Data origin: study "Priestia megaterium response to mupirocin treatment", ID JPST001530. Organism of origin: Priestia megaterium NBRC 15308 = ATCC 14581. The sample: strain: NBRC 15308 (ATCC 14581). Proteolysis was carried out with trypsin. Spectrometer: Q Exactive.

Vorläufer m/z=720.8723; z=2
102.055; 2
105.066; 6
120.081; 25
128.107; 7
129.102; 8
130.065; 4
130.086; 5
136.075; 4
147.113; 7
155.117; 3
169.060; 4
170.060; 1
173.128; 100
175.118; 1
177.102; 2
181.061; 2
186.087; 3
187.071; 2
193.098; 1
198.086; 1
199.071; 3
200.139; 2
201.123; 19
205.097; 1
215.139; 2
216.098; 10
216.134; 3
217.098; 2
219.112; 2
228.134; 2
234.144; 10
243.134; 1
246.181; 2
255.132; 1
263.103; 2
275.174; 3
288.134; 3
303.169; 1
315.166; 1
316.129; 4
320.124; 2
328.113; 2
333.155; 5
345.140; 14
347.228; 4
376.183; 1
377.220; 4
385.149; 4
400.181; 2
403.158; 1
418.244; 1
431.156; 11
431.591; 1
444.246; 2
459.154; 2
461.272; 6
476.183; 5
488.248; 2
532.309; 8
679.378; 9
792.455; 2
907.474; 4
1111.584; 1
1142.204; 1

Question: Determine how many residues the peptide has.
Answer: 13 amino acid residues.

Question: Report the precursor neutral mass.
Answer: 1439.730 Da [(m/z − 1.00728) × 2].

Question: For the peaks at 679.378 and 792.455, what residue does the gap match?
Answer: A difference of 113.077 is observed; it matches leucine or isoleucine (L/I), residue mass 113.084.

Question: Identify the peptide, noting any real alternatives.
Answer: SIEGFDLFANLSK
Estimated confidence: near certain, 99%

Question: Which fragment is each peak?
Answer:
mz,ion
102.055,E immonium
120.081,F immonium
129.102,y1-H2O
130.086,y1-NH3
147.113,y1
169.060,internal EG-H2O
173.128,a2
177.102,internal GF-CO
186.087,internal AN
187.071,internal EG
200.139,internal NL-CO
201.123,b2
205.097,internal GF
215.139,internal IE-CO
216.134,y2-H2O
219.112,internal FA
228.134,internal NL
234.144,y2
243.134,internal IE
263.103,internal FD
315.166,internal NLS
320.124,internal GFD
333.155,internal FAN
347.228,y3
376.183,internal FDL
444.246,y4-NH3
461.272,y4
532.309,y5
679.378,y6
792.455,y7
1111.584,y10

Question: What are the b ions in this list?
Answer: b2.

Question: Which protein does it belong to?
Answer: Single-stranded-DNA-specific exonuclease RecJ (recJ, A0A0B6AJG9), residues 393 to 405.

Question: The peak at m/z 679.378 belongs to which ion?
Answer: The ion y6 gives the peak at m/z 679.378; it corresponds to the last 6 residues (FANLSK), charge 1+.